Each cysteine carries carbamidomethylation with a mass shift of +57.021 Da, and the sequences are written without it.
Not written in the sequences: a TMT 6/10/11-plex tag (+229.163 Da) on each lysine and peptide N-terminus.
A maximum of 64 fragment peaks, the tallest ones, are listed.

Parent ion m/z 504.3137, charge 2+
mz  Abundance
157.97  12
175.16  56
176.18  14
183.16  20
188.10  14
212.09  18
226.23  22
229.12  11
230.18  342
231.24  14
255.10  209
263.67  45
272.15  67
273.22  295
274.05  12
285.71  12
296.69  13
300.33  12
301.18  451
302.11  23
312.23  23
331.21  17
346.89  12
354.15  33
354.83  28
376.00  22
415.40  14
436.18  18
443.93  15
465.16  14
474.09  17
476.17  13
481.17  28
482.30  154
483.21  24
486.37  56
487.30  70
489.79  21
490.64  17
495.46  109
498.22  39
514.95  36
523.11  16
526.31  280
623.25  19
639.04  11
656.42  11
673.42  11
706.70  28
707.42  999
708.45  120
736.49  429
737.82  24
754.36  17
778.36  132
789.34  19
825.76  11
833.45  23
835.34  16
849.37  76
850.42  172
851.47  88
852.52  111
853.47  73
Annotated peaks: 175.16 [y1], 272.15 [y2], 482.30 [y4], 707.42 [y6], 354.15 [y6^2], 301.18 [b1], 526.31 [b3], 736.49 [b5], 833.45 [b6], 255.10 [y2-17], 273.22 [a1], 498.22 [a3], 495.46 [precursor-18^2], 483.21 [y4+i], 708.45 [y6+i]
Best match: APQPIPR
ID confidence: 90%
Mods: only the fixed ones
Molecular formula: C43[13C]4H79N12[15N]O11
Monoisotopic mass: 1006.6127 Da
Cleavages seen: 4 of 6
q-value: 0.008
Precursor neutral mass: 1006.613 Da
Order not fixed by the main ion series: P2-Q3, P4-I5

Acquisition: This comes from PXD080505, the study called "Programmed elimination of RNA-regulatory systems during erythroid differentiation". The study's record names Homo sapiens and Mus musculus. Sorted reticulocytes lysed in urea, reduced/alkylated, chloroform-methanol precipitated, Trypsin/LysC digested, TMT labeled, pooled, basic pH reversed-phase fractionated (12 fractions), nanoLC on Accucore C18, Orbitrap Lumos/Ascend with FAIMS in SPS-MS3 mode. The sample: material: sorted blood reticulocytes; method: TMT multiplexed, SPS-MS3 with FAIMS; fraction: BPRP fraction 01. The protease used was trypsin. Fragmentation type: CID. Fragment masses are of low resolution, good to about 0.5 m/z.